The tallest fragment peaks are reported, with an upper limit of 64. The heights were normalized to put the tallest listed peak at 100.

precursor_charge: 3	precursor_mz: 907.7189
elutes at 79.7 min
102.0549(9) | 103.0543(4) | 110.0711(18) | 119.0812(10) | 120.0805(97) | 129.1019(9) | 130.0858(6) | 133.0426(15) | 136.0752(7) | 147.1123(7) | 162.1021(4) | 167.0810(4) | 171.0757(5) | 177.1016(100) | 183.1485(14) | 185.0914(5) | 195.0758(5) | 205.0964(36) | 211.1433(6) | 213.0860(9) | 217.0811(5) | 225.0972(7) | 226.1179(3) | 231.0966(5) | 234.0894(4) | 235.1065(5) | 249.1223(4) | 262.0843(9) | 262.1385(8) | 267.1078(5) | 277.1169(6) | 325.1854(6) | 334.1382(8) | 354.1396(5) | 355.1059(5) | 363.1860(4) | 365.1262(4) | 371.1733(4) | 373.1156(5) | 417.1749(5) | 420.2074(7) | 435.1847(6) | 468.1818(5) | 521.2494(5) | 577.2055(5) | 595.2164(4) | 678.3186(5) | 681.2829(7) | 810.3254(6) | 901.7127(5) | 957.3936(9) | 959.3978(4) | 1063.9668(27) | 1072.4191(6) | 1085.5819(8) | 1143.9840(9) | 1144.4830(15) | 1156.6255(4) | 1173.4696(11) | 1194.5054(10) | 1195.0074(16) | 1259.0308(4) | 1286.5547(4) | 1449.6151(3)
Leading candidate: GFETC[Carbamidomethyl]PINSHEYITDFEC[Carbamidomethyl]TGTDK
Match confidence: 99%
Elemental formula: C116H169N29O43S2 | Theoretical neutral mass: 2720.1370 Da | Matched intensity: 89% | Cleavages seen: 16 of 22 | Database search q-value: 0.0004 | Residues the ladder does not order: G1-F2, P6-E11
What each peak is: 177.1016 -> a(2), 120.0805 -> immonium F, 205.0964 -> b(2), 1063.9668 -> y(18)++, 110.0711 -> immonium H, 1195.0074 -> y(20)++ M+1, 133.0426 -> immonium C(cam), 1144.4830 -> y(19)++ M+1, 183.1485 -> int(PI-CO), 1173.4696 -> y(10), 1194.5054 -> y(20)++, 102.0549 -> immonium E, 957.3936 -> y(8), 1143.9840 -> y(19)++, 213.0860 -> int(ET-H2O), 129.1019 -> y(1)-H2O, 262.0843 -> int(TC[Carbamidomethyl]), 262.1385 -> y(2), 334.1382 -> b(3), 147.1123 -> y(1), 681.2829 -> y(6), 420.2074 -> y(4), 225.0972 -> int(SH), 136.0752 -> immonium Y, 211.1433 -> int(PI), 435.1847 -> b(4), 130.0858 -> y(1)-NH3, 277.1169 -> int(FE), 1072.4191 -> y(9), 325.1854 -> int(PIN), 810.3254 -> y(7), 267.1078 -> int(HE), 901.7127 -> precursor-H2O+++, 678.3186 -> int(PINSHE), 577.2055 -> b(5)-H2O, 468.1818 -> int(NSHE), 521.2494 -> y(5), 417.1749 -> b(4)-H2O, 217.0811 -> int(TD), 231.0966 -> int(ET), 354.1396 -> int(SHE), 1259.0308 -> y(21)++, 1286.5547 -> y(11), 595.2164 -> b(5), 371.1733 -> int(C[Carbamidomethyl]PI), 234.0894 -> int(TC[Carbamidomethyl]-CO), 363.1860 -> y(3), 249.1223 -> int(FE-CO), 1449.6151 -> y(12)

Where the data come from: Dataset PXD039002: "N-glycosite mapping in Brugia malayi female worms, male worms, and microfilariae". The specimen is from Brugia malayi. Conditions of this sample: material: microfilariae; time: microfilariae; treatment: PNGase F deglycosylation in 18O water; extract: total tryptic peptides (no enrichment). Proteolytic enzyme: trypsin. Fragmentation was carried out by HCD, with Q Exactive as the instrument.